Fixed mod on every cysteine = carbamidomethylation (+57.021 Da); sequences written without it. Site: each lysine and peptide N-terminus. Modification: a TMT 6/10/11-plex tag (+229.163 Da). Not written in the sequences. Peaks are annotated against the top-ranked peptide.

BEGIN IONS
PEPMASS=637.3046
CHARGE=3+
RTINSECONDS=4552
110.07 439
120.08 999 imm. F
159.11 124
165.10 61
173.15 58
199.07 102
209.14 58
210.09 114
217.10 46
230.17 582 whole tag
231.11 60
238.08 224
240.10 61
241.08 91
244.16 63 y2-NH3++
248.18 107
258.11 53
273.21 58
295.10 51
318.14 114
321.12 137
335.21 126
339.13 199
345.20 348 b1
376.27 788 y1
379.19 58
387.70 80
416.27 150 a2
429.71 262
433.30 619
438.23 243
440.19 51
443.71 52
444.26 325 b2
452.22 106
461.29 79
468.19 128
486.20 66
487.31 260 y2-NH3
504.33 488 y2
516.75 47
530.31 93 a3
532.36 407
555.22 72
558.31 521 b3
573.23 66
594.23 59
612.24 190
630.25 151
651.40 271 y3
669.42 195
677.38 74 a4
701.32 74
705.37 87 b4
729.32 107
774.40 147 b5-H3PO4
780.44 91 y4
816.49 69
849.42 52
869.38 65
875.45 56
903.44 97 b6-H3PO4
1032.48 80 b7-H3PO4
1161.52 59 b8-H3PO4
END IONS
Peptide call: DVNFS[+79.9663]EEEFQK (prob. 99%)
Mods: phosphorylation on S5
Bond coverage: 8 of 10
Measured neutral mass: 1908.892 Da
Order taken from the database: S5-E7

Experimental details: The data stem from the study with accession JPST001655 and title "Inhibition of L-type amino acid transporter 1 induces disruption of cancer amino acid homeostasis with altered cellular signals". The sample is from Homo sapiens. Sample details: material: biliary tract cancer cells; strain: KKU-100; time: 15 min; extract: Fe(III)-IMAC phosphopeptide enrichment. enzyme=trypsin. Note that the instrument was Q Exactive.